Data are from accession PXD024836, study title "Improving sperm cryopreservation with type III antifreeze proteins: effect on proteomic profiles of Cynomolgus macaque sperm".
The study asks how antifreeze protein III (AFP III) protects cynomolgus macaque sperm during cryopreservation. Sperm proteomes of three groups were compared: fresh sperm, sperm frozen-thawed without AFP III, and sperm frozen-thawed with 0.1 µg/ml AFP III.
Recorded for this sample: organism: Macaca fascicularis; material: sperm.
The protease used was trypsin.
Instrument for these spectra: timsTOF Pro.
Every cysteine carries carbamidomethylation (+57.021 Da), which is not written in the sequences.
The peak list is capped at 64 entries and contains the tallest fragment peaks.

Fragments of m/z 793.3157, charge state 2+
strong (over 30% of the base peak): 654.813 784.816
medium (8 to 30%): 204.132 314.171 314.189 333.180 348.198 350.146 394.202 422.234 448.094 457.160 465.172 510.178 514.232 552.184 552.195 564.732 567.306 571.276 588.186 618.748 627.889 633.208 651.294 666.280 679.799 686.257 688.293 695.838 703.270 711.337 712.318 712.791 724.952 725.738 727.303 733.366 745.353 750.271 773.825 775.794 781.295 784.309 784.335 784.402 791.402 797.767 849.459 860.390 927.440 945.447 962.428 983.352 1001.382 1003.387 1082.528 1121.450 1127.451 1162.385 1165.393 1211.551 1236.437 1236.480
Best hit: YWDCTDHGEAFGK [99%]
PTMs: only the fixed ones
Precursor error: -8.5 ppm
Explained intensity: 18%
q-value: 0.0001
Precursor neutral mass: 1584.617 Da
Identified fragments:
- 204.13: y2
- 350.15: b2
- 422.23: y4
- 465.17: b3
- 618.75: y11++
- 703.27: y12-NH3++
- 745.35: y7
- 784.31: precursor-H2O++
- 1121.45: y10
- 1236.48: y11